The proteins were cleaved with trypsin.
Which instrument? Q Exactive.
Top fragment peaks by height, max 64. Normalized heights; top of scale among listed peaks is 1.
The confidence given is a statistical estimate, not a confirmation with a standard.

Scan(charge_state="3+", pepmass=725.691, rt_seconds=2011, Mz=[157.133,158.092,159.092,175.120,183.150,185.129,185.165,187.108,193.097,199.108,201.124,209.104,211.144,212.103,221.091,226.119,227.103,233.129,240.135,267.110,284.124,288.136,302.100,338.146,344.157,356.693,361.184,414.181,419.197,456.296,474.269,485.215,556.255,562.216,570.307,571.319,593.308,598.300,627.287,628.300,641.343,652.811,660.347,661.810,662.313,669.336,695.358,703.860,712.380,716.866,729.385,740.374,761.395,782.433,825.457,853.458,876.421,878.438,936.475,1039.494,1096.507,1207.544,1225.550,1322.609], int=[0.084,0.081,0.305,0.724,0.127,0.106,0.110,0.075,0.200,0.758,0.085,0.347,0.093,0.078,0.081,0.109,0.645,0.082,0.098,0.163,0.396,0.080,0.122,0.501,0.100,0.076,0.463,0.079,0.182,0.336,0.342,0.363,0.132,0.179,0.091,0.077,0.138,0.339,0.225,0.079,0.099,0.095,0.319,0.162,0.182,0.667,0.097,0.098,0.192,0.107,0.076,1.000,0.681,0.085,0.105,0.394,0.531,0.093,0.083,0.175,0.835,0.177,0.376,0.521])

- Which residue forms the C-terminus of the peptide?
  Arginine, written R.

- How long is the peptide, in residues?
  The peptide is 19 residues long.

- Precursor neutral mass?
  Neutral mass: 2174.051 Da; formula: (m/z − 1.00728) × 3.

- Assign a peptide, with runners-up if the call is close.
  AHEFIAALPEGYDTWIGER
Match probability: 99%

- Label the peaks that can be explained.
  {"int. IA-CO": 157.133, "y1-NH3": 158.092, "W immonium": 159.092, "y1": 175.120, "int. LP-CO": 183.150, "int. IA": 185.129, "int. GY-CO": 193.097, "int. PE-CO": 199.108, "b2": 209.104, "int. LP": 211.144, "int. GY": 221.091, "int. PE": 227.103, "int. HE": 267.110, "int. PEG": 284.124, "int. TW": 288.136, "b3": 338.146, "y3-NH3": 344.157, "y3": 361.184, "int. HEF": 414.181, "y4": 474.269, "b4": 485.215, "int. PEGYD": 562.216, "a5": 570.307, "b5": 598.300, "a6": 641.343, "y5": 660.347, "y11++": 661.810, "y11++ 13C": 662.313, "b6": 669.336, "a7": 712.380, "b7": 740.374, "y6": 761.395, "b8": 853.458, "y7": 876.421, "y8": 1039.494, "y9": 1096.507, "y10-H2O": 1207.544, "y10": 1225.550, "y11": 1322.609}

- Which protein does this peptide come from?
  Multidrug resistance ABC transporter ATP-binding and permease (NITMOv2_2407, A0A0K2GDZ0), residues 451 to 469.

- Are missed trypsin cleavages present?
  No missed sites.

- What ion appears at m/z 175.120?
  The peak at m/z 175.120 is y1: the last residue (R), charge 1+.